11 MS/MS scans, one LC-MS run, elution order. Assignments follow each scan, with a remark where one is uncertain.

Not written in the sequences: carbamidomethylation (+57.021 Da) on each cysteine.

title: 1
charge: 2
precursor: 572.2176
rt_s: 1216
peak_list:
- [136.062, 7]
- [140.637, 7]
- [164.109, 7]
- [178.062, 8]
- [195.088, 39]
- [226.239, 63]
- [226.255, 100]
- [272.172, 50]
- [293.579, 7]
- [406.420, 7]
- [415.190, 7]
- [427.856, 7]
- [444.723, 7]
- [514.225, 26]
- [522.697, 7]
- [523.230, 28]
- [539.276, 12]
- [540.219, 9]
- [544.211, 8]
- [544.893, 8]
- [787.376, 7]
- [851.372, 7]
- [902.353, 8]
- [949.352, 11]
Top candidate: GHM(+15.99)EFSS(+79.97)PR
Est. probability: 0.85
Also possible: none of these [0.15]
Assignments: y2 272.172 | b2 195.088 | p-98(2+) 523.230 | y7 949.352 | p-64(2+) 540.219 | y7-98 851.372

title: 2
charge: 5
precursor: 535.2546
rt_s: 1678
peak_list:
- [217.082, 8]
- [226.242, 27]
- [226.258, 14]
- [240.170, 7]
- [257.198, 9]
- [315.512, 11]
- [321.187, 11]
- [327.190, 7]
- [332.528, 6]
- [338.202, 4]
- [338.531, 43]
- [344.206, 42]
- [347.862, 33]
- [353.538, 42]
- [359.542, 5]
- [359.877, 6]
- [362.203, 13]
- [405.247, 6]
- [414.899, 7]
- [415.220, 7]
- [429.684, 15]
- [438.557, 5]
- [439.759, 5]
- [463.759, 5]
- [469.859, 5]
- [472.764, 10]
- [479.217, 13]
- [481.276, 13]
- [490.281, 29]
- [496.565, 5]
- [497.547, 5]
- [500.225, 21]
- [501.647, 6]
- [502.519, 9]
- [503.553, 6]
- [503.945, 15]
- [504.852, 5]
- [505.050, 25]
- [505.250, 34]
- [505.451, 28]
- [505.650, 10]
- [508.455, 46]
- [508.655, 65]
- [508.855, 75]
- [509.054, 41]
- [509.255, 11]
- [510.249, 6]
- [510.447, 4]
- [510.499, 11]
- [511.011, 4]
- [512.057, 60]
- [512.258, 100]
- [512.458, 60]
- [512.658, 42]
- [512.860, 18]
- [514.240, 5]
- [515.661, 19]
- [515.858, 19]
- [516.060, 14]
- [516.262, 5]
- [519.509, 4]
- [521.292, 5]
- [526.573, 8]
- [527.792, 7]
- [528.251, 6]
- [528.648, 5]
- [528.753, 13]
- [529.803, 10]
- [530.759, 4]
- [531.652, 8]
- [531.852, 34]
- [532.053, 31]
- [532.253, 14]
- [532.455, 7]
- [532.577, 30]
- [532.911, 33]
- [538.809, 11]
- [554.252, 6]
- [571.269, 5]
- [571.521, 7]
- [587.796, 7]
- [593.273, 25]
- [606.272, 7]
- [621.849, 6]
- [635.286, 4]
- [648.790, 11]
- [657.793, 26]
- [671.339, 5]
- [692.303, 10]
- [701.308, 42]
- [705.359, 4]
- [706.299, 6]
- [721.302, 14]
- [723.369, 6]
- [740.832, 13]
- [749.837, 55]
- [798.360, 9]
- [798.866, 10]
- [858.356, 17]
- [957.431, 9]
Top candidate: KKPTEKPS(+79.97)TPPSEEVVHDEDSQK
Est. probability: 0.75
Also possible: KKPTEKPST(+79.97)PPSEEVVHDEDSQK [0.15]; KKPT(+79.97)EKPSTPPSEEVVHDEDSQK [0.10]
Same sequence; the site is what is uncertain.
Assignments for the first candidate: y13(2+) 749.837 | y12(2+) 701.308 | p-17(5+) 531.852 | y14(3+)+i 532.911 | p-17(5+)+i 532.053 | y14(3+) 532.577 | b9-98(2+) 490.281 | y11(2+) 657.793 | y10(2+) 593.273 | y13(3+) 500.225 | p-98(5+) 515.661 | p-98(5+)+i 515.858 | y7 858.356 | y7(2+) 429.684 | p-17(5+)+2i 532.253 | y6 721.302 | p-98(5+)+2i 516.060 | y8(2+) 479.217 | y13-18(2+) 740.832 | y9(2+) 528.753 | y3 362.203 | b10-98(2+) 538.809 | y11-18(2+) 648.790 | y12-18(2+) 692.303 | y14(2+)+i 798.866 | b2 257.198 | y14(2+) 798.360 | y8 957.431 | p-18(5+) 531.652 | b2-17 240.170 | y5 606.272 | b10(2+) 587.796 | p-17(5+)+3i 532.455 | b7(2+) 405.247 | b8-98(2+) 439.759 | p-98(5+)+3i 516.262 | b9-17(2+) 530.759

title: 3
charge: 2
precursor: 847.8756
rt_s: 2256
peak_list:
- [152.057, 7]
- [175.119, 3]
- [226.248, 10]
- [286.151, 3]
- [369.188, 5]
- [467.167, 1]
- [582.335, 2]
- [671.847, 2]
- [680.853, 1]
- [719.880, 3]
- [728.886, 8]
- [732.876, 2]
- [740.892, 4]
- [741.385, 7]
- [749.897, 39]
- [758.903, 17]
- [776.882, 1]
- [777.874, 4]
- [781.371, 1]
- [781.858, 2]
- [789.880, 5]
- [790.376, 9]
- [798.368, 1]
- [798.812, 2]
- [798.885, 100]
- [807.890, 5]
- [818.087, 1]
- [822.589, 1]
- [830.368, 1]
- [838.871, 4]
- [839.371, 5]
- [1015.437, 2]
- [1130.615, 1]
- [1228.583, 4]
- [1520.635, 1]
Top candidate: RET(+79.97)GFSTRPS(+79.97)LQR
Est. probability: 0.85
Also possible: none of these [0.15]
Assignments: p-98(2+) 798.885 | p-17(2+) 839.371 | b3-98 369.188 | p-18(2+) 838.871 | y10 1228.583 | b2 286.151 | y1 175.119 | y5-98 582.335 | b8 1015.437 | b3 467.167 | y10-98 1130.615 | b12 1520.635

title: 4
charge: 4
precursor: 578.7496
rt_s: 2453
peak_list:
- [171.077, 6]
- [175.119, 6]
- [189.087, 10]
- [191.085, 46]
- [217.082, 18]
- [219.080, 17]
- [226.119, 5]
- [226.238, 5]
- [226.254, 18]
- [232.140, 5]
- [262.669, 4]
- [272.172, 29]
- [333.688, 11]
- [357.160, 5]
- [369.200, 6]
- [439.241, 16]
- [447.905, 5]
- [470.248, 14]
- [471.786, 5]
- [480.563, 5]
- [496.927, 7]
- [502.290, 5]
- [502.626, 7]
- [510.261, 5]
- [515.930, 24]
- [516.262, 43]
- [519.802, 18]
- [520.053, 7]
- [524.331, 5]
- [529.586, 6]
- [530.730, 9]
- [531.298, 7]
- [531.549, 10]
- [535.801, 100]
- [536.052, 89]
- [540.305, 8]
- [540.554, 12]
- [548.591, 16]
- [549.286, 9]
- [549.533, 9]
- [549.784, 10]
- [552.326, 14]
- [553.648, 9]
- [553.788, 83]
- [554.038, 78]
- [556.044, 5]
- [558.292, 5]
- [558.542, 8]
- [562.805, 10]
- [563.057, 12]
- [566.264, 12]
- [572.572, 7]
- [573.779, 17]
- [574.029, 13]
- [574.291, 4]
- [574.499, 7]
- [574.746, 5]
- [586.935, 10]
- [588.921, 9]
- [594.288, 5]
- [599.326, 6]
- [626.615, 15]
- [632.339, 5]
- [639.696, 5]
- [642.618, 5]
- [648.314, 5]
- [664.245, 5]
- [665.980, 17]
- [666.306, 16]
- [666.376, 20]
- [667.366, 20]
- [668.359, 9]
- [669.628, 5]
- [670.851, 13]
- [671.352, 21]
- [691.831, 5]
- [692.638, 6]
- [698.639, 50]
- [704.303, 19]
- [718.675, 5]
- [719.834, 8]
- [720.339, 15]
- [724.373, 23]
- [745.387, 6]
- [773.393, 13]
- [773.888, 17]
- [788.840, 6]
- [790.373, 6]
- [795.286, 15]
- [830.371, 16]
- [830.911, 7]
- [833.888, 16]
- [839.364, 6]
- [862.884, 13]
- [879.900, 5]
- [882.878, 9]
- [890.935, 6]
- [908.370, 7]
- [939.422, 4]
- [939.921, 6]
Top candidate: SMSELSTGYSRHDGIHDS(+79.97)PR
Est. probability: 0.45
Also possible: SMSELSTGYS(+79.97)RHDGIHDSPR [0.25]; SMSELST(+79.97)GYSRHDGIHDSPR [0.15]; none of these [0.15]
Same sequence; the site is what is uncertain.
Assignments for the first candidate: y18(3+) 698.639 | a2 191.085 | y2 272.172 | b2 219.080 | y15-98(2+) 833.888 | y16(3+) 626.615 | b16(3+) 586.935 | y15(2+) 882.878 | y15(3+) 588.921 | p-17(4+) 574.499 | y14(2+) 839.364 | y16(2+)+i 939.921 | y13(2+) 788.840 | y1 175.119 | y14-98(2+) 790.373 | p-17(4+)+i 574.746 | b16(2+) 879.900 | y17(3+) 669.628 | y16(2+) 939.422

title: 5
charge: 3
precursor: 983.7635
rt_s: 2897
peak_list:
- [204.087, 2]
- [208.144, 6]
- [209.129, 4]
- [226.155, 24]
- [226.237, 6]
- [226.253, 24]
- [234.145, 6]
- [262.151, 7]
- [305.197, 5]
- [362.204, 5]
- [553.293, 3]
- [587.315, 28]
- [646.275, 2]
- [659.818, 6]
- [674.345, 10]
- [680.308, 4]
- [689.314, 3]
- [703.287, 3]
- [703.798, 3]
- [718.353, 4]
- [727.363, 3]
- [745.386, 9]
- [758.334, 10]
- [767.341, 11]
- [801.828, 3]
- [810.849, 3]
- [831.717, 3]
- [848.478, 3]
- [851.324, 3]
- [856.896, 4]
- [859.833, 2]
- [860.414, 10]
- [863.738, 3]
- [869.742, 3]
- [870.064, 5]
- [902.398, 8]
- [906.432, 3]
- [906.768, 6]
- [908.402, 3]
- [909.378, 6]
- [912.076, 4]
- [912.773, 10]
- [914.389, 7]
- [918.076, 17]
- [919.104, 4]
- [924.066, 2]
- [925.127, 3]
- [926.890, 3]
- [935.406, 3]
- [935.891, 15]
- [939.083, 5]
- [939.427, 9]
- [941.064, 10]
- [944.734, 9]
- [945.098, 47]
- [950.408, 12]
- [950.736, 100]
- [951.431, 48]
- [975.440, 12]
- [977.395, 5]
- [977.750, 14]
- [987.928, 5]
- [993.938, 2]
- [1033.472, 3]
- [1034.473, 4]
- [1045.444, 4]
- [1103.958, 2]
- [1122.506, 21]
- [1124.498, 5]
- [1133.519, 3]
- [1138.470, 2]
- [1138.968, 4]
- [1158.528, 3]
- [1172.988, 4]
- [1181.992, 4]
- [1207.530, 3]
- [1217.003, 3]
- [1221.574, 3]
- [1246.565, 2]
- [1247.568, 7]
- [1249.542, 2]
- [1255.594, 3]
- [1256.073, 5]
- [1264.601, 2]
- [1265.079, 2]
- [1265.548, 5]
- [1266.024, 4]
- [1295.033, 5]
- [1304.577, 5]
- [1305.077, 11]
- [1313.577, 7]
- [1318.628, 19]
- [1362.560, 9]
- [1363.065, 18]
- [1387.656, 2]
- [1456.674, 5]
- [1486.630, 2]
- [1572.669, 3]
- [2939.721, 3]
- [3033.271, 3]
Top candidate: KPPPPPPHTSS(+79.97)SSSS(+79.97)PVFDDASPQQSK
Est. probability: 0.30
Also possible: KPPPPPPHTS(+79.97)SSSSS(+79.97)PVFDDASPQQSK [0.20]; KPPPPPPHT(+79.97)SSSSSS(+79.97)PVFDDASPQQSK [0.15]; KPPPPPPHTSS(+79.97)SSS(+79.97)SPVFDDASPQQSK [0.05]; none of these [0.30]
Same sequence; the site is what is uncertain.
Assignments for the first candidate: y5 587.315 | b2 226.155 | y10 1122.506 | y12 1318.628 | y25(2+)+i 1363.065 | p-18(3+) 977.750 | y9 975.440 | b15-98(2+) 767.341 | y6 674.345 | y8 860.414 | y26(3+) 941.064 | y25(2+) 1362.560 | y7 745.386 | b17(2+) 914.389 | y25-98(2+) 1313.577 | b2-18 208.144 | y2 234.145 | y12(2+) 659.818 | y3 362.204 | b3-18 305.197 | b18(2+) 987.928 | b13-18(2+) 680.308 | b22(2+) 1181.992 | b22-18(2+) 1172.988 | b2-17 209.129 | b19(2+) 1045.444 | b21(2+)+i 1138.968 | y11 1221.574 | b8 848.478 | b13(2+) 689.314 | b11-98(2+) 553.293 | y14 1572.669 | y13-98 1387.656 | b21(2+) 1138.470

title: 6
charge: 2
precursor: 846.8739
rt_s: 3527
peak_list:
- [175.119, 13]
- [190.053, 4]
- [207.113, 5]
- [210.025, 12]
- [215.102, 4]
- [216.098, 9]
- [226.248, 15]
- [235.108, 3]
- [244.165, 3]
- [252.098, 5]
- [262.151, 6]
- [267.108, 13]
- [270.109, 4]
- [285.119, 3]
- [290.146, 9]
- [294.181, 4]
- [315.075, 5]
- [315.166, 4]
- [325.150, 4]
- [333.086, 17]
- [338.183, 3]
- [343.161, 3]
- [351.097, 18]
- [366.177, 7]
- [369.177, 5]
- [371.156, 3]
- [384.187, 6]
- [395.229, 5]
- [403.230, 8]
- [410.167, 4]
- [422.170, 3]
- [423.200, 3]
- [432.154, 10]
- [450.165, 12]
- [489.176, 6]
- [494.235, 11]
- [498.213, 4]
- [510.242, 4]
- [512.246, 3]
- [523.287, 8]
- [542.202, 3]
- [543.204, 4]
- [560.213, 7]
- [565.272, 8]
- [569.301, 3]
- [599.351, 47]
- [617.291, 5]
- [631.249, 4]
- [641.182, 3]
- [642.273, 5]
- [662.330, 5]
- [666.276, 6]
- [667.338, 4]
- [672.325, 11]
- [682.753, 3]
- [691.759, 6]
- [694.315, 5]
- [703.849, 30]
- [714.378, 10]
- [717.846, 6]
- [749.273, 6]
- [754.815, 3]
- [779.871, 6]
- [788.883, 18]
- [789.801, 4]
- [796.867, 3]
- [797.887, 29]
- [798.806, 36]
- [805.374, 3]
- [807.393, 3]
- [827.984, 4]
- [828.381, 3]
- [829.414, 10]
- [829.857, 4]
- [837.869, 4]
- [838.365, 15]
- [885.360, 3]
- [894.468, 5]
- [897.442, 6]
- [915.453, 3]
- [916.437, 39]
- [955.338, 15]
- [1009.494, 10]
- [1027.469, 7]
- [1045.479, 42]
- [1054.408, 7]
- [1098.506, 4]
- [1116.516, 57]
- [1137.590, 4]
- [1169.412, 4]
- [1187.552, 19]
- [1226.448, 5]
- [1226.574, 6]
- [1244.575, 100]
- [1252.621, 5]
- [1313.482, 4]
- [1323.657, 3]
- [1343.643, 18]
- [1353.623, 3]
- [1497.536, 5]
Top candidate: T(+79.97)STADKDLNYLESR
Est. probability: 0.55
Also possible: TST(+79.97)ADKDLNYLESR [0.30]; none of these [0.15]
Same sequence; the site is what is uncertain.
Assignments for the first candidate: y12-18(2+) 703.849 | p-98(2+) 797.887 | p-17(2+) 838.365 | y1 175.119 | y8 1009.494 | y2 262.151 | y10 1252.621 | y7 894.468 | y11(2+) 662.330 | y9 1137.590 | p-18(2+) 837.869 | y5 667.338 | y11 1323.657 | b4-98 343.161 | y9(2+) 569.301

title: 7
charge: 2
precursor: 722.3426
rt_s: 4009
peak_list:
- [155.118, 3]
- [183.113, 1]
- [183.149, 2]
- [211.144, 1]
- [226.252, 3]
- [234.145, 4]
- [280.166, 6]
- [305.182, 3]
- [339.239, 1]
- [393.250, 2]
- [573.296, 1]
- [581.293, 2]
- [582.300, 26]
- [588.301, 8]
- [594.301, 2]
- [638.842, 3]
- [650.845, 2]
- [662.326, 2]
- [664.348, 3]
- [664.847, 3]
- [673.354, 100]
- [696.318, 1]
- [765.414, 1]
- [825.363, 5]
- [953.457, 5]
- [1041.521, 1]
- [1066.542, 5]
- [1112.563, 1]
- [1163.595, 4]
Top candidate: S(+79.97)LPLKEDFEASK
Est. probability: 0.99
Assignments: p-98(2+) 673.354 | y10(2+) 582.300 | b3-98 280.166 | y8 953.457 | y9 1066.542 | y7 825.363 | y2 234.145 | y10 1163.595 | y3 305.182 | y11(2+) 638.842 | y5 581.293 | int LP-28 183.149 | b4-98 393.250 | y10-18(2+) 573.296 | b9-98 1041.521 | y6 696.318 | b2-98 183.113 | b7-98 765.414 | int PLK 339.239 | int LP 211.144 | b10-98 1112.563

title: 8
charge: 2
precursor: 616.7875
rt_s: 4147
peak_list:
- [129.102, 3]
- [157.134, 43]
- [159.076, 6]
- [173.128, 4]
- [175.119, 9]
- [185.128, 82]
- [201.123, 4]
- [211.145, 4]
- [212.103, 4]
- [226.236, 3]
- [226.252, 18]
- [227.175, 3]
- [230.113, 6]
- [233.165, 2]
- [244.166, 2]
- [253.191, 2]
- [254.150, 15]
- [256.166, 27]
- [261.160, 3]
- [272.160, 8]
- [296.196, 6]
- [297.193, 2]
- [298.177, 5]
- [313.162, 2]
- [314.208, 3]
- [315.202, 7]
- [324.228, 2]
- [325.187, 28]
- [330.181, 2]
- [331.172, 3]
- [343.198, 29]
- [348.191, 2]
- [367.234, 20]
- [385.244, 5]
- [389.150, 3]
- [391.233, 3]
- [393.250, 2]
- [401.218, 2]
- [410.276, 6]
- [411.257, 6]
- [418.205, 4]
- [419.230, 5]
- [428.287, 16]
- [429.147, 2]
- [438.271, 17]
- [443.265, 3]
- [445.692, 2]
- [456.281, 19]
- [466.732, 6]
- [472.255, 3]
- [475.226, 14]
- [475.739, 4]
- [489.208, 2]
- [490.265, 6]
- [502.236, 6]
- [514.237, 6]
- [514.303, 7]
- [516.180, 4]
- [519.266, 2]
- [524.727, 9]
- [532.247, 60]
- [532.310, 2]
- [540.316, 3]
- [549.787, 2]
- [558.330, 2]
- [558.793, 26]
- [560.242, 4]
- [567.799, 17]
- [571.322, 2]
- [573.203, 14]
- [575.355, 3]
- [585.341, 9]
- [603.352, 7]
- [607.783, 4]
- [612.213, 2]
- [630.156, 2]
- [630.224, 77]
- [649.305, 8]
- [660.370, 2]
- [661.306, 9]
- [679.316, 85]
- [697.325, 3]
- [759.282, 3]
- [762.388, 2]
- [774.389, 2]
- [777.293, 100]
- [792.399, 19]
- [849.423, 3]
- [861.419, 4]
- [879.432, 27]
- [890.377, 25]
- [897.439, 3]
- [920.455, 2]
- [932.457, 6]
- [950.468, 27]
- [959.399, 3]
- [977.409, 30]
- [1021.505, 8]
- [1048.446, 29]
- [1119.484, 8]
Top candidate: LAASLFGGSSS(+79.97)R
Est. probability: 0.55
Also possible: LAASLFGGSS(+79.97)SR [0.40]
Same sequence; the site is what is uncertain.
Assignments for the first candidate: y7 777.293 | y7-98 679.316 | b2 185.128 | y6 630.224 | y6-98 532.247 | a2 157.134 | y9 977.409 | y10 1048.446 | b4 343.198 | b4-18 325.187 | y10-98 950.468 | b3 256.166 | y9-98 879.432 | y8 890.377 | b5 456.281 | y8-98 792.399 | p-98(2+) 567.799 | b5-18 438.271 | a5 428.287 | int ASL-18 254.150 | y5 573.203 | y5-98 475.226 | b6-18 585.341 | y1 175.119 | y10(2+) 524.727 | y11 1119.484 | int ASL 272.160 | y11-98 1021.505 | a4 315.202 | b6 603.352 | int AS 159.076 | int AAS 230.113 | int ASLF 419.230 | int SL 201.123 | y10-98(2+) 475.739 | p-18(2+) 607.783 | int SL-28 173.128 | y4 516.180 | y4-98 418.205 | int AAS-18 212.103 | y11(2+) 560.242 | a6 575.355 | y3-98 331.172 | int LF 261.160 | y9-18 959.399 | y7-18 759.282 | y7(2+) 389.150 | y3 429.147 | y8(2+) 445.692 | int SLF 348.191 | y9(2+) 489.208 | int LF-28 233.165 | y6-18 612.213 | b7 660.370 | int SLF-18 330.181

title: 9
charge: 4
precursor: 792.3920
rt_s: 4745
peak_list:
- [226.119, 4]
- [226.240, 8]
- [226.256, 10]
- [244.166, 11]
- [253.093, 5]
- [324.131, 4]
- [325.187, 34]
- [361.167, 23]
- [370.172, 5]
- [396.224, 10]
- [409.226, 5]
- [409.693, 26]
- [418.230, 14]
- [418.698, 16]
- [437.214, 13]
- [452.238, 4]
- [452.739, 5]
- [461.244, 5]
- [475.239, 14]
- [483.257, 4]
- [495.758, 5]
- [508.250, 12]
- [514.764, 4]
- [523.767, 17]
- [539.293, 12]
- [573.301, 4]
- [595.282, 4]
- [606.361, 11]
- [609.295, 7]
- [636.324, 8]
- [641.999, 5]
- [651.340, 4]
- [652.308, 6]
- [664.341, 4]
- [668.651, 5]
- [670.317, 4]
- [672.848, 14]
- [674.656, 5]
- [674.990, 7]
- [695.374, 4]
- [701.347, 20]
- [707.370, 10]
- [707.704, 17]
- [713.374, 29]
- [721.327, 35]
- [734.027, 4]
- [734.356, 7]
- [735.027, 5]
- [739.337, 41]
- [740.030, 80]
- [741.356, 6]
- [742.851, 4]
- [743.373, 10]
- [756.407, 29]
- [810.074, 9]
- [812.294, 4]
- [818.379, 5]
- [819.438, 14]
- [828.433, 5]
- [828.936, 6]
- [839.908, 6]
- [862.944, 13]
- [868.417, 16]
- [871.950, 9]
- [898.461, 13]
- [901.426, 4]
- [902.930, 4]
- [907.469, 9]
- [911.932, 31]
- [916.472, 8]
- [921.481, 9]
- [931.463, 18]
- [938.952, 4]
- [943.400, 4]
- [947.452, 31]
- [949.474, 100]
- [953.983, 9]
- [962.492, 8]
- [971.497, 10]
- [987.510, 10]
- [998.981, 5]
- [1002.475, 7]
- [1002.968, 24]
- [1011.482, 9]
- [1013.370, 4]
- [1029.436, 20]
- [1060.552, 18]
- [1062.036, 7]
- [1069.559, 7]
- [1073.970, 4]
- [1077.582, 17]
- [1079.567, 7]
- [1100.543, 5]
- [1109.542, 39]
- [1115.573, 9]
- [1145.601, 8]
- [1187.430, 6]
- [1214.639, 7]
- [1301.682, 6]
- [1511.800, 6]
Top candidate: HDAIASGSPLPVQASGS(+79.97)PLSVQASKPADSSPK
Est. probability: 0.98
Assignments: b10 949.474 | y22(3+) 740.030 | b8 739.337 | y22(2+) 1109.542 | b8-18 721.327 | int PVQ 325.187 | y18(2+) 911.932 | y19(2+) 947.452 | y15(2+) 756.407 | b9-18(2+) 409.693 | y20-17(2+) 1002.968 | b8-18(2+) 361.167 | y7 701.347 | b10-18 931.463 | y22-98(2+) 1060.552 | b11(2+) 523.767 | y17(2+) 868.417 | b9(2+) 418.698 | b14(2+) 672.848 | b10(2+) 475.239 | y4 418.230 | y18-98(2+) 862.944 | y9-18 898.461 | b4 437.214 | b5 508.250 | int PLPVQA 606.361 | y2 244.166 | y10 987.510 | int PVQA 396.224 | y20(2+) 1011.482 | y24(3+) 810.074 | a10 921.481 | y11 1115.573 | b12 1145.601 | y20-98(2+) 962.492 | y9 916.472 | y12 1214.639 | y20-18(2+) 1002.475 | y20(3+)+i 674.990 | y13 1301.682 | y15 1511.800 | b7 652.308 | y16(2+) 839.908 | y22-18(2+) 1100.543 | b8(2+) 370.172 | b9-18 818.379 | b2 253.093 | y20(3+) 674.656 | b14-17(2+) 664.341 | b6 595.282 | y13(2+) 651.340 | b11-18(2+) 514.764 | int PVQAS 483.257 | b12(2+) 573.301 | b3 324.131 | y18-18(2+) 902.930

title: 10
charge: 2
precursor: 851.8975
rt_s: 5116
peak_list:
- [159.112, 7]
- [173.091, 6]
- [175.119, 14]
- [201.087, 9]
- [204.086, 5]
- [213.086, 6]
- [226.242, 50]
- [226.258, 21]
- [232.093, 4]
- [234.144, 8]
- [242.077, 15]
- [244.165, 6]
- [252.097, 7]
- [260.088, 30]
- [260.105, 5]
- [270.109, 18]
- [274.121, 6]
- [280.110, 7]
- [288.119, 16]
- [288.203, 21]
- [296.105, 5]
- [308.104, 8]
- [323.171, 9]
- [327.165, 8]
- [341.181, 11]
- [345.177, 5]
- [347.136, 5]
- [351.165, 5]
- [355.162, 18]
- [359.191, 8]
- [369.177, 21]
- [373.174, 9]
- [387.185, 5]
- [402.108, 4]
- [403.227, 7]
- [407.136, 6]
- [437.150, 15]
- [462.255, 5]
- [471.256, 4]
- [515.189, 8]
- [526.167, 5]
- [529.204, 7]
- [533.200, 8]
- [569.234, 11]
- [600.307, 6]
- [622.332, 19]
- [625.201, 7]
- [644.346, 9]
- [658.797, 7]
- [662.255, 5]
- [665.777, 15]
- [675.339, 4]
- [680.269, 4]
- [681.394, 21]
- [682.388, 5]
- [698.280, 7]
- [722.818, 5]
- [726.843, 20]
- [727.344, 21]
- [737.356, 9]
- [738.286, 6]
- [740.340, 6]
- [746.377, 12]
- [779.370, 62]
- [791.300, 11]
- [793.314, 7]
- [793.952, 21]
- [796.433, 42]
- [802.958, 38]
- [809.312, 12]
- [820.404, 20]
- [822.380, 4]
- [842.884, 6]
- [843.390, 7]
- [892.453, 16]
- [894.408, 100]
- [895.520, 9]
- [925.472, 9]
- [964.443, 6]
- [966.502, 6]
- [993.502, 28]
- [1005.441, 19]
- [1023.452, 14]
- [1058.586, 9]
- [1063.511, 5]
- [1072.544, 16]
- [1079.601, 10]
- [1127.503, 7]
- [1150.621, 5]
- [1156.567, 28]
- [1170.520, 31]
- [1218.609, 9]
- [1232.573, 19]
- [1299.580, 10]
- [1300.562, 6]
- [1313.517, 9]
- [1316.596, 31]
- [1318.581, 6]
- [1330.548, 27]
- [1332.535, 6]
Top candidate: EASVCYTLPITGS(+79.97)PK
Est. probability: 0.80
Also possible: EASVCYTLPIT(+79.97)GSPK [0.10]
Same sequence; the site is what is uncertain.
Assignments for the first candidate: y7 779.370 | y11 1316.596 | y9 993.502 | y10 1156.567 | b4-18 369.177 | y7-98 681.394 | b3-18 270.109 | b3 288.119 | y8 892.453 | y5 569.234 | y11-17 1299.580 | b2 201.087 | y10-98 1058.586 | y9-98 895.520 | y11-98 1218.609 | a4 359.191 | b7-18 793.314 | p-18(2+)+i 843.390 | b5-18 529.204 | y11(2+) 658.797 | p-18(2+) 842.884 | a2 173.091 | y2 244.165 | int SVC 347.136 | b4 387.185 | y5-98 471.256

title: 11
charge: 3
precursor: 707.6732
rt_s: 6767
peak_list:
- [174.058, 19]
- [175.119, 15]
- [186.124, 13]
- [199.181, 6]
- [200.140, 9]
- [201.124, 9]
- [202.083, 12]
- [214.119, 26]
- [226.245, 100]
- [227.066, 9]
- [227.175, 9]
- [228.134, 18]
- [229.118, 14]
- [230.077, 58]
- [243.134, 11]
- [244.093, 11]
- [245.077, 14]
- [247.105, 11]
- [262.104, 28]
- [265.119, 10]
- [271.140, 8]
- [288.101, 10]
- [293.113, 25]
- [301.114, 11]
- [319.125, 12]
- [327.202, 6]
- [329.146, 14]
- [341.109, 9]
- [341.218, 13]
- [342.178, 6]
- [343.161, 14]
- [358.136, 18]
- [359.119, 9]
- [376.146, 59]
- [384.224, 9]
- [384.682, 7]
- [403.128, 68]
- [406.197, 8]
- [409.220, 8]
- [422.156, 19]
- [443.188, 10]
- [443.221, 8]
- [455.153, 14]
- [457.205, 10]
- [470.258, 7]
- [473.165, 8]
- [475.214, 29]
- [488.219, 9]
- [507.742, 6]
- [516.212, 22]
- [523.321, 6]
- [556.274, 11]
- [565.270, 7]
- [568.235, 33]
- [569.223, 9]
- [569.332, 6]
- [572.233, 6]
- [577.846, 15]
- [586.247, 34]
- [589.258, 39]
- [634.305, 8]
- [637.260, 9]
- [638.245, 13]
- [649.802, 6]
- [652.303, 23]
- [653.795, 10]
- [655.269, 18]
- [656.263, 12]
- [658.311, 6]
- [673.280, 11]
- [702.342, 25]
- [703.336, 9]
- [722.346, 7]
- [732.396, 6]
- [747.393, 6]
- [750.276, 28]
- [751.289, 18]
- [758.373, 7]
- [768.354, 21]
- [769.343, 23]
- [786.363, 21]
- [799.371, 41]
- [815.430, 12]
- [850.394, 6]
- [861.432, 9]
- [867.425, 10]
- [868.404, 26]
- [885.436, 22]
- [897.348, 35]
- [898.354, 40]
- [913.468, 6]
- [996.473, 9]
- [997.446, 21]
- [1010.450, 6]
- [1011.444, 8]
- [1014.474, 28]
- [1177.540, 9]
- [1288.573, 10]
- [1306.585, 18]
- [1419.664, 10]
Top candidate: EDNNLSLVEYELINVGGDQ
Est. probability: 0.99
Assignments: y4 376.146 | int DN 230.077 | y6 589.258 | b5 586.247 | b5-18 568.235 | y5 475.214 | y2 262.104 | b9 1014.474 | b8-17 868.404 | int NV 214.119 | int EY 293.113 | y7 702.342 | b7-17 769.343 | b8 885.436 | b7 786.363 | b9-17 997.446 | b7-18 768.354 | int EYE 422.156 | b6-18 655.269 | y4-18 358.136 | int NL 228.134 | b11 1306.585 | int VGGD 329.146 | int VE 229.118 | b2 245.077 | b4-18 455.153 | int LIN 341.218 | int NV-28 186.124 | y8 815.430 | int DN-28 202.083 | y3 319.125 | y3-18 301.114 | y2-18 244.093 | int EL 243.134 | b6 673.280 | y5-18 457.205 | b8-18 867.425 | int EY-28 265.119 | b12 1419.664 | b11-18 1288.573 | b5-17 569.223 | b10 1177.540 | int NL-28 200.140 | b3 359.119 | int LS 201.124 | b3-18 341.109 | int LI 227.175 | b2-18 227.066 | b9-18 996.473 | int INVG 384.224 | int NVG 271.140 | int YEL 406.197 | b4 473.165 | int ELIN 470.258 | a7 758.373 | int LI-28 199.181 | y6-17 572.233 | int INV 327.202 | int NNL 342.178

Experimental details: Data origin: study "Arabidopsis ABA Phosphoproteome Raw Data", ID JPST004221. Species sampled: Arabidopsis thaliana. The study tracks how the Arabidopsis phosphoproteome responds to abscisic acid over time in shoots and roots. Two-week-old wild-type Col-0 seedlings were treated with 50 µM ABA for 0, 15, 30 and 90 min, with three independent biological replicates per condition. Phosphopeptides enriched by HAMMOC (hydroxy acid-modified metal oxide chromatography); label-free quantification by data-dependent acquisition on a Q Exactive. The protease used was trypsin. The instrument in this experiment was Q Exactive; ions were fragmented by HCD.